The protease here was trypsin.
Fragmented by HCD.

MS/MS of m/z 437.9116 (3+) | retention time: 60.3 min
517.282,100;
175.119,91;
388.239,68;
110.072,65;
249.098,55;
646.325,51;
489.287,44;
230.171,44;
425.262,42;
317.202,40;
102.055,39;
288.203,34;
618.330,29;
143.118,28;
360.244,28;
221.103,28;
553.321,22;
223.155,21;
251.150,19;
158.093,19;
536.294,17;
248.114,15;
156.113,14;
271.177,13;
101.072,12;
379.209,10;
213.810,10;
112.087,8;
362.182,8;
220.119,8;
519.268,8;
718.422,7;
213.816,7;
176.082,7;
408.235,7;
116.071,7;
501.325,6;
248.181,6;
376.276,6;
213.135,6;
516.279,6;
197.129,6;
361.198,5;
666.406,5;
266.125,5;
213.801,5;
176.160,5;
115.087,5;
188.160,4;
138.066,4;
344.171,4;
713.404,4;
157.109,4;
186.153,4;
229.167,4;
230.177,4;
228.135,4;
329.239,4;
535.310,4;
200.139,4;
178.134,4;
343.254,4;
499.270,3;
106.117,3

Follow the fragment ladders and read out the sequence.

Precursor (3+) at m/z 437.9116: neutral mass 1310.713 Da.

y-ion ladder, read starting at the C-terminus, from H2O plus a proton (19.018):
y1 175.119: +156.101 = R
y2 288.203: +113.084 = L/I
y3 425.262: +137.059 = H
y4 553.321: +128.059 = Q
y5 666.406: +113.085 = L/I
Spacing between the final y ion and MH+: 645.31 = unidentified residues

b series | from N-terminus | start H+ (1.007):
b1 317.202: +316.195 = S with the terminal +229.16
b2 388.239: +71.037 = A
b3 517.282: +129.043 = E
b4 646.325: +129.043 = E

We match the spectrum to (+229.16)-SAEELQHLR, calculated mass 1310.715 Da. The masses do not tell L from I, so that choice is not read from the ladders.

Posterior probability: 99%
Peak labels:
  175.119 y1
  288.203 y2
  425.262 y3
  213.135 y3^2+
  553.321 y4
  666.406 y5
  317.202 b1
  388.239 b2
  517.282 b3
  646.325 b4
  157.109 y1-18
  158.093 y1-17
  271.177 y2-17
  408.235 y3-17
  535.310 y4-18
  536.294 y4-17
  499.270 b3-18
  360.244 a2
  489.287 a3
  618.330 a4
  223.155 int(HL-28)
  251.150 int(HL)
  266.125 int(QH)
  379.209 int(LQH)
  101.072 Imm-Q
  102.055 Imm-E
  110.072 Imm-H
  112.087 Imm-R-17
  230.171 whole tag